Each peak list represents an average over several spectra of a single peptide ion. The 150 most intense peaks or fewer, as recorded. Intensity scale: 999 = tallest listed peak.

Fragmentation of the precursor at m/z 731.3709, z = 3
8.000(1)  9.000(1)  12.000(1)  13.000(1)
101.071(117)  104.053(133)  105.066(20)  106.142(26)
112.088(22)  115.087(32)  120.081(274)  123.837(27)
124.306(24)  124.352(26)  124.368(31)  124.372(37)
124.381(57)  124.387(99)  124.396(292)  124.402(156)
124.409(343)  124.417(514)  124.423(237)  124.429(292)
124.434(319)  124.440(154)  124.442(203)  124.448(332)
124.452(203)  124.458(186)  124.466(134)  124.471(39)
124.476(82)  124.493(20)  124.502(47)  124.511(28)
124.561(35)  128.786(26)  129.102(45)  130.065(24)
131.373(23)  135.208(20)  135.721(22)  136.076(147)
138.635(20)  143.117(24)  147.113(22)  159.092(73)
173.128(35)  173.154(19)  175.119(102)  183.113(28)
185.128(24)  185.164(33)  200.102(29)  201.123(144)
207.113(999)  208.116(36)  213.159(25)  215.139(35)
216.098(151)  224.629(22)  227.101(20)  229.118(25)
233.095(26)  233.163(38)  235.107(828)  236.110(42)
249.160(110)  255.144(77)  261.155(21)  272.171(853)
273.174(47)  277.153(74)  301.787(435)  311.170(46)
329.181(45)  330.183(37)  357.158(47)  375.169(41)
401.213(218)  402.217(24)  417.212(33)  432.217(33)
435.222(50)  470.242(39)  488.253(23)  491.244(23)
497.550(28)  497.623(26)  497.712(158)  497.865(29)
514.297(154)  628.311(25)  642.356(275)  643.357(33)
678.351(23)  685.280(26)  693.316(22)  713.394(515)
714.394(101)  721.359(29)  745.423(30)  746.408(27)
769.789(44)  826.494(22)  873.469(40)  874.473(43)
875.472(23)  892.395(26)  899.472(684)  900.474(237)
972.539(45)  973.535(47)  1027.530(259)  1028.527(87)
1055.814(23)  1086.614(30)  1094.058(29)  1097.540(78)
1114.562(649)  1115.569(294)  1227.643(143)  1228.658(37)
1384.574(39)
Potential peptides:
#1 TDSPTTKSFISQWAQLEPR (very strong, 99%)
Peak labels:
- 101.071: imm(Q)
- 112.088: imm(R-NH3)
- 120.081: imm(F)
- 159.092: imm(W)
- 175.119: y1
- 255.144: y2-NH3
- 272.171: y2
- 273.174: y2 isotope
- 311.170: int(ISQ-H2O)
- 329.181: int(ISQ)
- 401.213: y3
- 402.217: y3 isotope
- 435.222: int(SFIS)
- 514.297: y4
- 642.356: y5
- 643.357: y5 isotope
- 713.394: y6
- 714.394: y6 isotope
- 899.472: y7
- 900.474: y7 isotope
- 1027.530: y8
- 1028.527: y8 isotope
- 1097.540: y9-NH3
- 1114.562: y9
- 1115.569: y9 isotope
- 1227.643: y10
- 1228.658: y10 isotope

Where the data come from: Sample organism: Escherichia coli. Note that fragmentation was by HCD.